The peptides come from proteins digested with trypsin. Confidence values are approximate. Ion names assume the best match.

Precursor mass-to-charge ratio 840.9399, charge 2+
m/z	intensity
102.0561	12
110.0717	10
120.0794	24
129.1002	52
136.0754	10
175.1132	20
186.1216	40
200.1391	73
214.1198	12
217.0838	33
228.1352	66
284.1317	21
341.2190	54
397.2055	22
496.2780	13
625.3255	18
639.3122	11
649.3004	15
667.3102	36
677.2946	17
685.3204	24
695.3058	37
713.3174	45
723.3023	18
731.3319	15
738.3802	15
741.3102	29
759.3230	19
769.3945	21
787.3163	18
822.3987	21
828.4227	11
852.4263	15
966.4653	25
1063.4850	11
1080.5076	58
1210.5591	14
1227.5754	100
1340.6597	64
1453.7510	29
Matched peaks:
y6 738.3802
y7 852.4263
y8 966.4653
y9 1080.5076
y10 1227.5754
y11 1340.6597
y12 1453.7510
b2 228.1352
b3 341.2190
y9-NH3 1063.4850
y10-NH3 1210.5591
a2 200.1391
E immonium 102.0561
F immonium 120.0794
Y immonium 136.0754
Possible peptides:
* NILLFNNNGYTIER (prob. 99%)
Monoisotopic mass: 1679.8631 Da; Precursor error: +1.3 ppm; Cleavages seen: 7 of 13; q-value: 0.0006; Peptide ends: one end was not made by the enzyme; Stretches of unproven order: N1-I2, G9-R14